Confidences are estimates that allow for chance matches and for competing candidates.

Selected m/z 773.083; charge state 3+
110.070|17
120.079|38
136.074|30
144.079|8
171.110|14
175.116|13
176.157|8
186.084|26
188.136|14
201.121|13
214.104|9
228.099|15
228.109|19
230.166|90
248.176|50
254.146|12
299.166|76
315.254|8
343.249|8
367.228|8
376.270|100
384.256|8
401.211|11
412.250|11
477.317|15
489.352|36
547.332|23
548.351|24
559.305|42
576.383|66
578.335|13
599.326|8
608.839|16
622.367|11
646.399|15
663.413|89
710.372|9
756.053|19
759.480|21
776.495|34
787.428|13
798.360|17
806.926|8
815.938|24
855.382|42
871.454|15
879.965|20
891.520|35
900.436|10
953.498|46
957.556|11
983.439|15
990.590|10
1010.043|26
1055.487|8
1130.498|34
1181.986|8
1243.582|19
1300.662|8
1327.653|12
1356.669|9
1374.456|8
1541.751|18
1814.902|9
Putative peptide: LGQLFQGPGRDSAVDLSSLK(+229.16), almost certain, 99%
Mods: a TMT 6/10/11-plex tag on K20 | Molecular formula: C99[13C]4H170N27[15N]O32 | Explained intensity: 56% | Cleavages seen: 13 of 19 | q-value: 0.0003 | Organism: Mus musculus
Annotation: 376.27 is y1; 230.17 is intact tag; 663.41 is y4; 299.17 is b3; 576.38 is y3; 953.50 is y16++; 120.08 is Imm-F; 489.35 is y2; 891.52 is y6; 776.50 is y5; 1010.04 is y17++; 186.08 is internal GQ; 815.94 is y14++; 879.97 is y15++; 1541.75 is b15; 871.45 is y15-NH3++; 171.11 is b2; 787.43 is y13++; 201.12 is internal LS; 1327.65 is b13; 412.25 is b4; 990.59 is y7; 806.93 is y14-H2O++; 384.26 is a4

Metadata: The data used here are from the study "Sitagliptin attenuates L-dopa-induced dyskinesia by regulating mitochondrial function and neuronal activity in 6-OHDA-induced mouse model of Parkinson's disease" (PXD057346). The origin of the sample is Mus musculus. The sample: run type: fraction series; material: striatum; mixed conditions: vehicle + L-dopa and sitagliptin + L-dopa; fraction: fraction 07. Digestion protease: trypsin. Mass spectrometer Orbitrap Exploris 240, fragmentation HCD.